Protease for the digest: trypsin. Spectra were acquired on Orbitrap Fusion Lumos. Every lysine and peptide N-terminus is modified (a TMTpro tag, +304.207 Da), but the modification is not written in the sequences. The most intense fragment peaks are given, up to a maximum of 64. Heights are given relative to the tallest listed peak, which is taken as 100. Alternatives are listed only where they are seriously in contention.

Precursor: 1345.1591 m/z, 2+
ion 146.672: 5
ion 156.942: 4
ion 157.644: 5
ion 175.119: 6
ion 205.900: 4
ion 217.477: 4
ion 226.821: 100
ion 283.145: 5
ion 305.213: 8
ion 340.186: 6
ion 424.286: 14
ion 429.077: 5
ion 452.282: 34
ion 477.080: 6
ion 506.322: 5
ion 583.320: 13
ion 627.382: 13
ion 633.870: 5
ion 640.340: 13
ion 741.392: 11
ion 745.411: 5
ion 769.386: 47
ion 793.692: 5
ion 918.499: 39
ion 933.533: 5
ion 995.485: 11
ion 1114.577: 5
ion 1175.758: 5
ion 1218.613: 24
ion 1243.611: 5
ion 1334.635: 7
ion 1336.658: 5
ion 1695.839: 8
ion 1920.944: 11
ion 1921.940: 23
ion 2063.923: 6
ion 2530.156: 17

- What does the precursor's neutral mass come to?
  2688.304 Da, from (m/z − 1.00728) × 2.

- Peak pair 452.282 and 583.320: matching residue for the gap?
  Gap: 131.038 | Match: methionine (M) | Residue mass: 131.040

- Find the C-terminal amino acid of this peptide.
  Arginine, symbol R.

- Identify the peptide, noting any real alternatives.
  FMGEPEFTIDNADQYPEILR
Estimated confidence: 99%
Other candidates: none

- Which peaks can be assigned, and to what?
  175.119: y1
305.213: cleaved tag
340.186: internal-PEI
424.286: a1
452.282: b1
583.320: b2
627.382: y5
640.340: b3
741.392: a4
769.386: b4
918.499: y7
995.485: b6
1218.613: y10
1243.611: b8
1336.658: parent-17^2
1920.944: y16
1921.940: y16 isotope

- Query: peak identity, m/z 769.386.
  Assignment for m/z 769.386: b4, i.e. the first 4 residues (FMGE), charge 1+.

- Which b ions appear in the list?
  b1, b2, b3, b4, b6 and b8.

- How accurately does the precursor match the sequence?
  -1.1 ppm, based on a calculated m/z of 1345.1606.

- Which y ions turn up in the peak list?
  y1, y5, y7, y10 and y16.